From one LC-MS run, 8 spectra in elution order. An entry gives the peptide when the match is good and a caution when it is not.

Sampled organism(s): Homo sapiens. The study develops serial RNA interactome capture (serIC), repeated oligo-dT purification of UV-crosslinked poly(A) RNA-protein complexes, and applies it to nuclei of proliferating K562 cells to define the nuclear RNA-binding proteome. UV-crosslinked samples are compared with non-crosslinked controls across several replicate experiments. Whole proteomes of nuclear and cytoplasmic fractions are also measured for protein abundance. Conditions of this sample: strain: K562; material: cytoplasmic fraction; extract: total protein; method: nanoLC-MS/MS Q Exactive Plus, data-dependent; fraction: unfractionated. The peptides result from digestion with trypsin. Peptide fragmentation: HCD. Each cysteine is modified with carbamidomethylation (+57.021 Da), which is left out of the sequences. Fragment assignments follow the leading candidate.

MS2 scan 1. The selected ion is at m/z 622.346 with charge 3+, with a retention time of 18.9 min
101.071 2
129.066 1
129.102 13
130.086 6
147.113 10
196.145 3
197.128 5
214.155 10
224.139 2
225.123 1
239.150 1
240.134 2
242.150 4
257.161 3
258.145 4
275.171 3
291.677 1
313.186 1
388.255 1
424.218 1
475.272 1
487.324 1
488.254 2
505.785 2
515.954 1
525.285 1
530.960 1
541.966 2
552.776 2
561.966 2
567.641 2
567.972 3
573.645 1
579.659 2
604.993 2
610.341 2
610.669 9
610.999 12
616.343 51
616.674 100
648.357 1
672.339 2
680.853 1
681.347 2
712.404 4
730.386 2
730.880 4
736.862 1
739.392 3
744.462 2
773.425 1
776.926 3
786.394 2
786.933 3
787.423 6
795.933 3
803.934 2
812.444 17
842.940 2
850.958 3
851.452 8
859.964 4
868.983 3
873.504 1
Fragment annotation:
* 147.113 = y(1) +K
* 275.171 = y(2) +Q
* 388.255 = y(3) +L
* 487.324 = y(4) +V
* 744.462 = y(6) +KE
* 873.504 = y(7) +E
* 505.785 = y(8)++ +H
* 648.357 = y(10)++ +RE
* 712.404 = y(11)++ +K
* 776.926 = y(12)++ +E
* 812.444 = y(13)++ +A
* 541.966 = y(13)+++
* 868.983 = y(14)++ +L
* 579.659 = y(14)+++
* 242.150 = b(2) +QL
* 313.186 = b(3) +A
* 739.392 = b(12)++
* 795.933 = b(13)++ +L
* 859.964 = b(14)++ +Q
* 129.102 = y(1)-H2O
* 130.086 = y(1)-NH3
* 257.161 = y(2)-H2O
* 258.145 = y(2)-NH3
* 803.934 = y(13)-NH3++
* 224.139 = b(2)-H2O
* 225.123 = b(2)-NH3
* 424.218 = b(4)-H2O
* 488.254 = b(8)-NH3++
* 552.776 = b(9)-NH3++
* 680.853 = b(11)-H2O++
* 681.347 = b(11)-NH3++
* 730.386 = b(12)-H2O++
* 730.880 = b(12)-NH3++
* 786.933 = b(13)-H2O++
* 787.423 = b(13)-NH3++
* 850.958 = b(14)-H2O++
* 851.452 = b(14)-NH3++
* 101.071 = a(1)
* 214.155 = a(2)
* 616.343 = prec-H2O+++
* 616.674 = prec-NH3+++
Best match: QLAEKREHEKEVLQK, firm
Modified residues: none; Chemical formula: C80H137N25O26; From protein: Stathmin (STMN1, P16949); Location: 71-85; Organism: Homo sapiens

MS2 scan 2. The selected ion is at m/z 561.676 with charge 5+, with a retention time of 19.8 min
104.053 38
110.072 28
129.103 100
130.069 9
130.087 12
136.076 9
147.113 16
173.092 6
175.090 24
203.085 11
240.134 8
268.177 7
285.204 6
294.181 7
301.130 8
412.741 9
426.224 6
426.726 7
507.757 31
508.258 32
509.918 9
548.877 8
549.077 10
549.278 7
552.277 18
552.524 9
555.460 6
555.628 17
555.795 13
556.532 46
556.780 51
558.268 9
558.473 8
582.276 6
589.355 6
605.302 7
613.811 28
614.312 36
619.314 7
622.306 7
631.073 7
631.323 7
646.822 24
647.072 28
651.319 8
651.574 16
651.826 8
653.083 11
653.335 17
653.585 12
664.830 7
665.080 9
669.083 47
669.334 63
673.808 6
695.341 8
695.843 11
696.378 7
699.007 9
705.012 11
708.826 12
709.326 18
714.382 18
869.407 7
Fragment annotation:
* 147.113 = y(1) +K
* 582.276 = y(10)++
* 622.306 = y(16)+++
* 203.085 = b(2) +MA
* 129.103 = y(1)-H2O
* 130.087 = y(1)-NH3
* 175.090 = a(2)
* 548.877 = prec-CH4SO^5
* 558.268 = prec-NH3^5
* 104.053 = M immonium
* 110.072 = H immonium
* 549.077 = prec-CH4SO^5 13C
* 549.278 = prec-CH4SO^5 13C2
* 558.473 = prec-NH3^5 13C
Best match: MAEEKLTHKMEANKENREAQM[Oxidation]AAK, tentative; or MAEEKLTHKM[Oxidation]EANKENREAQMAAK, speculative
These differ only in where the modification sits.

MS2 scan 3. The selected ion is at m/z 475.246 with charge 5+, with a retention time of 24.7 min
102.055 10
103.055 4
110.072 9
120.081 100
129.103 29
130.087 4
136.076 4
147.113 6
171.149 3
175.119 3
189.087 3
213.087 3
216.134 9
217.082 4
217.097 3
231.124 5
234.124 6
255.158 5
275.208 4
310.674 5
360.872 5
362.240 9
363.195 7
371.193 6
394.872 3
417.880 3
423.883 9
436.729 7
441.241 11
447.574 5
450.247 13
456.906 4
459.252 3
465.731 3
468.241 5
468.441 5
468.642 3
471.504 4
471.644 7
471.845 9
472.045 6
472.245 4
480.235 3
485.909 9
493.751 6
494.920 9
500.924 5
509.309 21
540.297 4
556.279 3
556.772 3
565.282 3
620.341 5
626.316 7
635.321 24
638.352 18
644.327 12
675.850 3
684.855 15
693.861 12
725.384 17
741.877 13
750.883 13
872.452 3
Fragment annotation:
* 147.113 = y(1) +K
* 275.208 = y(2) +K
* 362.240 = y(3) +S
* 509.309 = y(4) +F
* 255.158 = y(4)++
* 638.352 = y(5) +E
* 725.384 = y(6) +S
* 363.195 = y(6)++
* 872.452 = y(7) +F
* 436.729 = y(7)++
* 493.751 = y(8)++ +N
* 485.909 = y(13)+++
* 459.252 = b(7)++
* 644.327 = b(11)++
* 693.861 = b(12)++ +V
* 750.883 = b(13)++ +N
* 500.924 = b(13)+++
* 129.103 = y(1)-H2O
* 130.087 = y(1)-NH3
* 620.341 = y(5)-H2O
* 310.674 = y(5)-H2O++
* 635.321 = b(5)-NH3
* 450.247 = b(7)-H2O++
* 684.855 = b(12)-H2O++
* 741.877 = b(13)-H2O++
* 102.055 = a(1)
* 471.644 = prec-H2O^5
* 471.845 = prec-NH3^5
* 189.087 = int. SE-CO
* 213.087 = int. PD
* 216.134 = int. SK
* 217.082 = int. SE
* 110.072 = H immonium
* 120.081 = F immonium
* 472.045 = prec-NH3^5 13C
* 472.245 = prec-NH3^5 13C2
Best match: EEHKKKHPDASVNFSEFSKK, firm
Modified residues: none; Chemical formula: C105H162N30O33; From protein: High mobility group protein B1 (HMGB1, P09429); Location: 25-44; Organism: Homo sapiens

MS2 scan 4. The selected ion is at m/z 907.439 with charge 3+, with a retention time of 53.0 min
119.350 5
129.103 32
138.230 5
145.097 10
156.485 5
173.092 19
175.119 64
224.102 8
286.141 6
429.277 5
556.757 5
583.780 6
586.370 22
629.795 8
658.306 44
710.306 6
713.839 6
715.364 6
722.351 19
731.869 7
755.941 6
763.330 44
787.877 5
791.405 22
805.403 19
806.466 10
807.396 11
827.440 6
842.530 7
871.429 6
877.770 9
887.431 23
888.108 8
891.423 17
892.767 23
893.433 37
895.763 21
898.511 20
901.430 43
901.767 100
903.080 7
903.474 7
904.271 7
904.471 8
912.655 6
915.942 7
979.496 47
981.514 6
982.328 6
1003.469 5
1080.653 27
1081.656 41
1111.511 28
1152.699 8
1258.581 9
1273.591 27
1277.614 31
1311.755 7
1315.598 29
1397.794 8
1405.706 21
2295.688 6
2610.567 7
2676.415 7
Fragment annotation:
* 175.119 = y(1) +R
* 763.330 = y(6)
* 891.423 = y(7) +K
* 1111.511 = y(9) +GY
* 1258.581 = y(10) +F
* 629.795 = y(10)++
* 1315.598 = y(11) +G
* 658.306 = y(11)++
* 722.351 = y(12)++ +K
* 173.092 = b(2) +TA
* 903.474 = b(8)
* 1277.614 = b(12)
* 1405.706 = b(13) +K
* 731.869 = b(14)++ +G
* 805.403 = b(15)++ +F
* 979.496 = b(18)++ +GYK
* 1273.591 = b(23)++
* 713.839 = y(12)-NH3++
* 145.097 = a(2)
* 901.430 = prec-H2O+++
* 901.767 = prec-NH3+++
* 904.471 = b(8) 13C
Best match: TAENFRALSTGEKGFGYKGSCFHR, good
Modified residues: only the fixed ones; Chemical formula: C119H178N36O36S; From protein: Peptidyl-prolyl cis-trans isomerase A (PPIA, P62937); Location: 32-55; Organism: Homo sapiens

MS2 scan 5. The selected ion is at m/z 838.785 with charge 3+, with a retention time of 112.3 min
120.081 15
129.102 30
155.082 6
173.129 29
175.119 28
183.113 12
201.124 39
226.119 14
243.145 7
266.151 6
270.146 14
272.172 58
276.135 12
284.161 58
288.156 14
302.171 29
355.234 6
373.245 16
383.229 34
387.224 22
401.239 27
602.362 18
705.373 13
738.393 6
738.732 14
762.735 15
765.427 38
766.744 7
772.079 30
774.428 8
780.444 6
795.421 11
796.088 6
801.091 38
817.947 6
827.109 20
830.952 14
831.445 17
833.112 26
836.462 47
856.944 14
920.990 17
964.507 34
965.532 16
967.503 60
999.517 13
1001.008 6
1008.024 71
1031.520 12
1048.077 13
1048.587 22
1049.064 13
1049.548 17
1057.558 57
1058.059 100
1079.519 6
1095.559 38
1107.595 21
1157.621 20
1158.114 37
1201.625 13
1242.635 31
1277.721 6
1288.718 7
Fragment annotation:
* 175.119 = y(1) +R
* 602.362 = y(5)
* 765.427 = y(6) +Y
* 836.462 = y(7) +A
* 967.503 = y(8) +M
* 1095.559 = y(9) +Q
* 1242.635 = y(10) +F
* 856.944 = y(14)++
* 920.990 = y(15)++ +K
* 964.507 = y(16)++ +S
* 1008.024 = y(17)++ +S
* 1057.558 = y(18)++ +V
* 738.393 = y(19)+++ +V
* 1157.621 = y(20)++ +T
* 772.079 = y(20)+++
* 801.091 = y(21)+++ +S
* 201.124 = b(2) +IS
* 302.171 = b(3) +T
* 401.239 = b(4) +V
* 774.428 = b(14)++
* 999.517 = y(17)-NH3++
* 183.113 = b(2)-H2O
* 284.161 = b(3)-H2O
* 383.229 = b(4)-H2O
* 173.129 = a(2)
* 373.245 = a(4)
* 833.112 = prec-NH3+++
* 243.145 = int. NK
* 270.146 = int. STV-H2O
* 276.135 = int. FQ
* 288.156 = int. STV
* 387.224 = int. STVV
* 120.081 = F immonium
* 738.732 = y(19)+++ 13C
* 1058.059 = y(18)++ 13C
* 1158.114 = y(20)++ 13C
Best match: ISTVVSSKEVNKFQMAYSNLLR, firm
Modified residues: none; Chemical formula: C111H184N30O34S; From protein: Signal recognition particle 14 kDa protein (SRP14, P37108); Location: 67-88; Organism: Homo sapiens

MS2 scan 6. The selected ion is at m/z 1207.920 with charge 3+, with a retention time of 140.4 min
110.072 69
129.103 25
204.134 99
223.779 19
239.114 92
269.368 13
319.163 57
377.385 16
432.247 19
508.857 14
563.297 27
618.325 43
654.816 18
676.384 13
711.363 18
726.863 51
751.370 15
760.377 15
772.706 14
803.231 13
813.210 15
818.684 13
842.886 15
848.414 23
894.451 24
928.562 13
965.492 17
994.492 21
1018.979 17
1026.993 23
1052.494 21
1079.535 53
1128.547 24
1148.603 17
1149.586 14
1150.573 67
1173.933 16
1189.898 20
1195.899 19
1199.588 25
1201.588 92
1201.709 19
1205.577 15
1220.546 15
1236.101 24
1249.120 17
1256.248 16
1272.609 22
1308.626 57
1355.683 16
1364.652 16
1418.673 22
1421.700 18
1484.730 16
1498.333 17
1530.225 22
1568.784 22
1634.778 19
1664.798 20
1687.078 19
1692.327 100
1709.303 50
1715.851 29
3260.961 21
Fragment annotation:
* 204.134 = y(2) +GK
* 319.163 = y(3) +D
* 432.247 = y(4) +L
* 618.325 = y(5) +W
* 848.414 = y(7) +TE
* 1148.603 = y(10) +TAK
* 1308.626 = y(11) +C
* 654.816 = y(11)++
* 1421.700 = y(12) +I
* 711.363 = y(12)++
* 1568.784 = y(13) +F
* 1715.851 = y(14) +F
* 994.492 = y(17)++ +GSQ
* 1236.101 = y(22)++
* 239.114 = b(2) +HT
* 563.297 = b(6)
* 676.384 = b(7) +L
* 894.451 = b(9) +SM
* 965.492 = b(10) +A
* 1079.535 = b(11) +N
* 1150.573 = b(12) +A
* 1418.673 = b(15) +GPN
* 760.377 = b(16)++ +T
* 1026.993 = b(21)++
* 1709.303 = b(32)++
* 129.103 = y(1)-H2O
* 751.370 = b(16)-H2O++
* 1201.588 = prec-H2O+++
* 110.072 = H immonium
Best match: HTGPGILSMANAGPNTNGSQFFICTAKTEWLDGK isolated at M+1, fair; or HTGPGILSMANAGPNTN[Deamidated]GSQFFICTAKTEWLDGK, speculative
From protein: Peptidyl-prolyl cis-trans isomerase A (PPIA, P62937); Location: 92-125; Organism: Homo sapiens

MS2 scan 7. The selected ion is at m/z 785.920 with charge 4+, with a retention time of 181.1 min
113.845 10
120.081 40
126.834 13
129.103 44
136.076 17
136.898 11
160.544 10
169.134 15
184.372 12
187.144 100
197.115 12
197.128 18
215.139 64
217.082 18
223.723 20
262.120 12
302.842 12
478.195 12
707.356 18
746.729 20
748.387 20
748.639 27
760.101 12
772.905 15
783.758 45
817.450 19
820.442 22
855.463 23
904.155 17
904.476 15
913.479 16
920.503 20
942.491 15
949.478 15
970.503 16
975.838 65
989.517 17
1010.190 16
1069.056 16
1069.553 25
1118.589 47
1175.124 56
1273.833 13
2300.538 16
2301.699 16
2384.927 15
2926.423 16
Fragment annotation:
* 707.356 = y(6)
* 820.442 = y(7) +I
* 949.478 = y(8) +E
* 1069.056 = y(19)++
* 1118.589 = y(20)++ +V
* 1175.124 = y(21)++ +I
* 783.758 = y(21)+++
* 975.838 = y(26)+++
* 215.139 = b(2) +LT
* 904.476 = b(8)
* 129.103 = y(1)-H2O
* 197.128 = b(2)-H2O
* 187.144 = a(2)
* 217.082 = int. TD
* 262.120 = int. FN
* 478.195 = int. TDFN
* 120.081 = F immonium
* 1069.553 = y(19)++ 13C
Best match: LTTDFNVIVEALSKSKAELMEISEDKTK isolated at M+1, good
Modified residues: none; Chemical formula: C137H231N33O48S; From protein: Lupus La protein (SSB, P05455); Location: 61-88; Organism: Homo sapiens

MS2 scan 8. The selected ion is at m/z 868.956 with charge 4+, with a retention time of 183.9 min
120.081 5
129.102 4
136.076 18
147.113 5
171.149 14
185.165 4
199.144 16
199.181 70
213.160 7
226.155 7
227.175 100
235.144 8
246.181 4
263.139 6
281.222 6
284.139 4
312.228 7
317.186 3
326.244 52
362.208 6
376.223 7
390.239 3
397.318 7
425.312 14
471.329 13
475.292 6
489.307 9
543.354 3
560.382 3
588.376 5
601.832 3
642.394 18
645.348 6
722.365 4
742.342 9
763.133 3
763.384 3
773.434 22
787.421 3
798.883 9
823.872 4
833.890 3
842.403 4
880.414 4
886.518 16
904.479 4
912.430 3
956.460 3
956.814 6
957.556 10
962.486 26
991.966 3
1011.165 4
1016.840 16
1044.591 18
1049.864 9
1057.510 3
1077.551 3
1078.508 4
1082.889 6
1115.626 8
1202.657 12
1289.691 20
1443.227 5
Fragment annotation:
* 147.113 = y(1) +K
* 246.181 = y(2) +V
* 471.329 = y(4) +PK
* 642.394 = y(6) +GN
* 773.434 = y(7) +M
* 886.518 = y(8) +I
* 957.556 = y(9) +A
* 1044.591 = y(10) +S
* 1115.626 = y(11) +A
* 1202.657 = y(12) +S
* 601.832 = y(12)++
* 1289.691 = y(13) +S
* 645.348 = y(13)++
* 787.421 = y(16)++ +GNL
* 904.479 = y(18)++ +SF
* 1443.227 = y(26)++
* 962.486 = y(26)+++
* 1016.840 = y(27)+++ +Y
* 1049.864 = y(28)+++ +V
* 1082.889 = y(29)+++ +V
* 227.175 = b(2) +LL
* 326.244 = b(3) +V
* 425.312 = b(4) +V
* 588.376 = b(5) +Y
* 129.102 = y(1)-H2O
* 199.181 = a(2)
* 397.318 = a(4)
* 560.382 = a(5)
* 171.149 = int. VV-CO
* 185.165 = int. LV-CO
* 199.144 = int. VV
* 213.160 = int. LV
* 226.155 = int. PK
* 235.144 = int. VY-CO
* 263.139 = int. VY
* 284.139 = int. PW
* 312.228 = int. LVV
* 362.208 = int. VVY
* 475.292 = int. LVVY
* 120.081 = F immonium
* 136.076 = Y immonium
Best match: LLVVYPWTQRFFDSFGNLSSASAIMGNPKVK, firm
Modified residues: none; Chemical formula: C162H246N40O43S